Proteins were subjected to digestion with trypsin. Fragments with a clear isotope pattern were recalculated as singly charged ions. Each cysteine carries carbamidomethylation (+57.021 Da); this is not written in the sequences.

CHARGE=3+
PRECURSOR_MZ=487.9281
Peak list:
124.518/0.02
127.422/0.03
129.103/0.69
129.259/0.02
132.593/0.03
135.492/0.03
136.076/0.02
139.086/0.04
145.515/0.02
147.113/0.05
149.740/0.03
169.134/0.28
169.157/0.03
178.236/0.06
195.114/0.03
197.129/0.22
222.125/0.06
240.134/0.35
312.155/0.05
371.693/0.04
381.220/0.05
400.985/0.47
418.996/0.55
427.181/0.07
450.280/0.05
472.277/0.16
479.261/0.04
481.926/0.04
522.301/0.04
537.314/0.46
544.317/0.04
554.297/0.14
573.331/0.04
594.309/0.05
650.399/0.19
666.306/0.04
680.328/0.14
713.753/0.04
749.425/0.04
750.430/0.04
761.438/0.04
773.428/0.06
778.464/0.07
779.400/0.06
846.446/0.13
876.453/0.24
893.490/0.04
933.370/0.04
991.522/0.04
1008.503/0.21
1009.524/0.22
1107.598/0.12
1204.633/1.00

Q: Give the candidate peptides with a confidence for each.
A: EKPVDDQLSFRK
Est. probability: 99%
Competing matches: none in contention

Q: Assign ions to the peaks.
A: 1204.633 [y(10)], 129.103 [y(1)-H2O], 537.314 [y(4)], 240.134 [b(2)-H2O], 169.134 [internal PV-CO], 876.453 [y(7)-NH3], 197.129 [internal PV], 1008.503 [y(8)], 650.399 [y(5)], 554.297 [y(9)++], 1107.598 [y(9)], 427.181 [internal PVDD], 778.464 [y(6)], 450.280 [y(3)], 381.220 [y(6)-NH3++], 147.113 [y(1)], 594.309 [y(10)-NH3++], 312.155 [internal PVD], 761.438 [y(6)-NH3], 666.306 [b(6)-H2O], 893.490 [y(7)], 481.926 [prec-H2O+++]

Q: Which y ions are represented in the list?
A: y1, y3, y4, y5, y6, y7, y8, y9 and y10.

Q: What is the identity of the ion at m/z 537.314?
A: What appears at m/z 537.314 is y(4), namely the last 4 residues (SFRK), charge 1+.

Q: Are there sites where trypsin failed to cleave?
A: Count: 1. Location: after R11.